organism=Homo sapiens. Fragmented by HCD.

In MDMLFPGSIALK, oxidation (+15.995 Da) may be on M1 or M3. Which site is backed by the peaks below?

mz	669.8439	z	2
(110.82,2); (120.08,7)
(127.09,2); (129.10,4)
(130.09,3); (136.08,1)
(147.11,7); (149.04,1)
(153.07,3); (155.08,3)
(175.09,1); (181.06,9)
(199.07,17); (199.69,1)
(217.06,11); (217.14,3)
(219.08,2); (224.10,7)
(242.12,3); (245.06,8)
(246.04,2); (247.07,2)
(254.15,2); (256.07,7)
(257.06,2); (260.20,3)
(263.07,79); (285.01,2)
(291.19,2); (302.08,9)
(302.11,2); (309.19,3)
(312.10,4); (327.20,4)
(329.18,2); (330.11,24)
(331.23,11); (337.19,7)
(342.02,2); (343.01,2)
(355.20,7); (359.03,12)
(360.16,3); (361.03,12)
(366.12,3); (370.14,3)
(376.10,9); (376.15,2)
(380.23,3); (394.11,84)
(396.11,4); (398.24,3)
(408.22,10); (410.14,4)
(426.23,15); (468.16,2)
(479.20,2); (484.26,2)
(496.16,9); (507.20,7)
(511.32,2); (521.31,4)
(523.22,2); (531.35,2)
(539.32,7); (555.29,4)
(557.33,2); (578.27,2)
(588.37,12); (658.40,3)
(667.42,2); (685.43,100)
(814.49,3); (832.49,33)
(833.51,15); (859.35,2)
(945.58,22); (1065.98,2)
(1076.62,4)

Ion evidence (b2 at 263.07 and y10 at 1076.62) fits M1, not M3. The modified residue is M1: M(ox)DMLFPGSIALK.

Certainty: high
Peak annotations: 120.08 immonium F | 127.09 PG-CO internal | 129.10 y1-H2O | 130.09 y1-NH3 | 147.11 y1 | 155.08 PG internal | 199.07 b2-CH4SO | 219.08 DM-CO internal | 224.10 PGS-H2O internal | 242.12 PGS internal | 245.06 b2-H2O | 247.07 DM internal | 260.20 y2 | 263.07 b2 | 329.18 GSIA internal | 330.11 b3-CH4SO | 331.23 y3 | 355.20 PGSI internal | 360.16 DML internal | 366.12 a3 | 376.10 b3-H2O | 394.11 b3 | 426.23 PGSIA internal | 479.20 a4 | 507.20 b4 | 531.35 y5 | 539.32 PGSIAL internal | 588.37 y6 | 685.43 y7 | 814.49 y8-H2O | 832.49 y8 | 945.58 y9 | 1076.62 y10